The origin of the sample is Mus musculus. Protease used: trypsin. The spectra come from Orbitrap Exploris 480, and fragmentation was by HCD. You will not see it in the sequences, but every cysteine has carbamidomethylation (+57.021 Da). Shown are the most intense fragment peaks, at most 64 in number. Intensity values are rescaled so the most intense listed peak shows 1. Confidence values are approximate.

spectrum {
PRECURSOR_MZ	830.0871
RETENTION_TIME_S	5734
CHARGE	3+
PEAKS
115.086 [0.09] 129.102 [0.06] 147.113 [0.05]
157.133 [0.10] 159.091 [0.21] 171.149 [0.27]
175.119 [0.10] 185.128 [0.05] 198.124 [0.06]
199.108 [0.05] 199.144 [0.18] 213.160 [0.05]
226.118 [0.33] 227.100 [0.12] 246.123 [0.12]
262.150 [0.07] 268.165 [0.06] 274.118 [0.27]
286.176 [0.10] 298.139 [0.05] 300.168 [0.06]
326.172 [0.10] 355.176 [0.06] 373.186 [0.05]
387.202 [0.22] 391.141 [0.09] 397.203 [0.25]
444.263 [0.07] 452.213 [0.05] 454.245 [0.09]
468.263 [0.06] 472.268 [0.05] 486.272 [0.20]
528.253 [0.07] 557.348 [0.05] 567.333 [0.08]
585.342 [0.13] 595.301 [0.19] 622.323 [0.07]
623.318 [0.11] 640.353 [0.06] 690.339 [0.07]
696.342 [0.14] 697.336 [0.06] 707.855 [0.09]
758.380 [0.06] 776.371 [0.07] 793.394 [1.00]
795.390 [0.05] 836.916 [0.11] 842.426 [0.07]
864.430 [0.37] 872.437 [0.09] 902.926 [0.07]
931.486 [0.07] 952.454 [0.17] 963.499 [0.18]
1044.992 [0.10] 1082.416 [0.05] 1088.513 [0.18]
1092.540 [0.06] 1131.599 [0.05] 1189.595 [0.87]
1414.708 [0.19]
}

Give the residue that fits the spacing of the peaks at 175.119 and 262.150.
Observed 87.031, residue mass 87.032, matched to serine (S).

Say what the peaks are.
  175.119 y1
  262.150 y2
  528.253 y4
  696.342 y6
  793.394 y7
  397.203 y7 2+
  864.430 y8
  963.499 y9
  1092.540 y10
  1189.595 y11
  595.301 y11 2+
  1414.708 y13
  707.855 y13 2+
  758.380 y14 2+
  902.926 y17 2+
  952.454 y18 2+
  199.144 b2
  286.176 b3
  585.342 b5
  373.186 y3-H2O
  776.371 y7-NH3
  268.165 b3-H2O
  454.245 b4-H2O
  567.333 b5-H2O
  171.149 a2
  557.348 a5
  198.124 internal PQ-CO
  199.108 internal TP
  213.160 internal LV
  226.118 internal PQ
  246.123 internal SW-CO
  274.118 internal SW
  300.168 internal WL
  326.172 internal PEV
  387.202 internal SWL
  452.213 internal PQPE
  486.272 internal VSWL
  622.323 internal PQPEVA
  159.091 imm. W

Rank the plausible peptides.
{"VVSWLVSSDTPQPEVAPPAHESR": "99%"}

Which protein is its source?
Segment polarity protein dishevelled homolog DVL-2 (Dvl2, Q60838), residues 85 to 107.

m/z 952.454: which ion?
The peak at m/z 952.454 comes from y18 2+, that is, the last 18 residues (VSSDTPQPEVAPPAHESR), charge 2+.

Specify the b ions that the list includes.
b2, b3 and b5.

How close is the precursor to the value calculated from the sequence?
The error is 0.0 ppm, given a calculated m/z of 830.0871.